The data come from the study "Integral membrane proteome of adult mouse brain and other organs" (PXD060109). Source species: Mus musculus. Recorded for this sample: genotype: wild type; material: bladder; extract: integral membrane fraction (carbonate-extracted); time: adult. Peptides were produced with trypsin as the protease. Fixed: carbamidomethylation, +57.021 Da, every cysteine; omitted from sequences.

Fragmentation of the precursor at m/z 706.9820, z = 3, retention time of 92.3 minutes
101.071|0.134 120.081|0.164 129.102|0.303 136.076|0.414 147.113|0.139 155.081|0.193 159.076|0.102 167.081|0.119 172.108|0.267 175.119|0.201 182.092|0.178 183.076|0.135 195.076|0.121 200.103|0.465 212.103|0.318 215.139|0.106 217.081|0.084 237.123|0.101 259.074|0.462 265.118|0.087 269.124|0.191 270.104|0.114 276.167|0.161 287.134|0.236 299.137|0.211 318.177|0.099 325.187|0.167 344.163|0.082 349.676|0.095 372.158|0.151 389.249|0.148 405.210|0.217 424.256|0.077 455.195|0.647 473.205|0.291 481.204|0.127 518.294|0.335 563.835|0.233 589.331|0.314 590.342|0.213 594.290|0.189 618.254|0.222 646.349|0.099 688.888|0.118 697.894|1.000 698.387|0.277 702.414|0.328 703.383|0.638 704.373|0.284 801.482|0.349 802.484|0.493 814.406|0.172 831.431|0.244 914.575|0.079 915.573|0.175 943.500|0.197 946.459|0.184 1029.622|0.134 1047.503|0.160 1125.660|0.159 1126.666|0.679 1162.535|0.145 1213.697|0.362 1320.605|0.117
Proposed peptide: [Gln->pyro-Glu]-QM[Oxidation]LTYYSADTDQGQELTR
How sure: confident
Molecular formula: C89H135N23O35S | Theoretical neutral mass: 2117.9212 Da | Backbone bonds with an ion: 13 of 17 | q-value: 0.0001 | Measured neutral mass: 2117.924 Da
Ions assigned:
- y1, 175.119
- y2, 276.167
- y3, 389.249
- y4, 518.294
- y5, 646.349
- y7, 831.431
- y8, 946.459
- y9, 1047.503
- y10, 1162.535
- y12, 1320.605
- b2, 259.074
- b3, 372.158
- b4, 473.205
- y7-NH3, 814.406
- b2-CH4SO, 195.076
- b4-H2O, 455.195
- b5-H2O, 618.254
- a3, 344.163
- Imm-Q, 101.071
- Imm-Y, 136.076